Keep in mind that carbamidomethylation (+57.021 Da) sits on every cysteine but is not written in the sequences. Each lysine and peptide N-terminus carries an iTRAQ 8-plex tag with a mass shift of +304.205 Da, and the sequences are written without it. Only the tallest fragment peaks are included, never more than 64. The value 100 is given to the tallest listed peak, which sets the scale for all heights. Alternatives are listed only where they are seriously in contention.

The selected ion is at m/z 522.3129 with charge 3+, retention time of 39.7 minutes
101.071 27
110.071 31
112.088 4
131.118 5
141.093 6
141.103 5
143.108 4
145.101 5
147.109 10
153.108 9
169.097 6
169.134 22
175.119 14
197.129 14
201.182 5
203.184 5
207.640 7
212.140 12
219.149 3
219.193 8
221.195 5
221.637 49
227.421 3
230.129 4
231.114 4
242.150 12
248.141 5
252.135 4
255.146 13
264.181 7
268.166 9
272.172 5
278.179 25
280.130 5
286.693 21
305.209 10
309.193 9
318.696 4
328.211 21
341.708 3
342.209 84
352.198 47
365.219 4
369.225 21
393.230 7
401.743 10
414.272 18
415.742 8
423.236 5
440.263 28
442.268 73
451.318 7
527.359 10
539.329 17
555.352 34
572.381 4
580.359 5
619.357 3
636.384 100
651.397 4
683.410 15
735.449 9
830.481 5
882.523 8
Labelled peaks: 636.38 is y6+ | 342.21 is b3++ | 442.27 is b1+ | 221.64 is b1++ | 352.20 is y3-NH3+ | 555.35 is b2+ | 110.07 is imm. H | 440.26 is y4+ | 101.07 is imm. Q | 278.18 is b2++ | 169.13 is internal-VP-CO | 369.23 is y3+ | 414.27 is a1+ | 539.33 is y5+ | 683.41 is b3+ | 197.13 is internal-VP | 175.12 is y1+ | 255.15 is y2-NH3+ | 242.15 is internal-LQ | 527.36 is a2+ | 735.45 is y7+ | 268.17 is internal-PVA | 882.52 is y8+ | 415.74 is b4++ | 169.10 is internal-AP | 141.10 is internal-AP-CO | 423.24 is y4-NH3+ | 830.48 is b4+ | 272.17 is y2+ | 112.09 is imm. R-NH3 | 365.22 is internal-PVAP | 318.70 is y6++ | 619.36 is y6-NH3+
Assignment: HLQFVPVAPPR 99%
Formula: C67[13C]7H117N20[15N]O16 | Monoisotopic mass: 1563.9192 Da | Precursor mass error: -1.5 ppm | Backbone bonds with an ion: 10 of 10

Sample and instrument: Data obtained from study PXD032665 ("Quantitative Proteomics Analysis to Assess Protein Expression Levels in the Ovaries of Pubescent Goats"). Sample from Capra hircus. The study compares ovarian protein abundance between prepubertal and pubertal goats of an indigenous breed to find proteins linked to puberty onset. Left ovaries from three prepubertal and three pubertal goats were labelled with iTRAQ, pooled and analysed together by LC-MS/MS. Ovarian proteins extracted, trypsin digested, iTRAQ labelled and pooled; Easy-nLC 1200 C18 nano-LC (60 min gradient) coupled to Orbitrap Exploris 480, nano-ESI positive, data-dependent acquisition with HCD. Sample details: strain: Anhui white goat; material: ovary; itraq mix: prepubertal and pubertal ovaries. Cleavage enzyme: trypsin.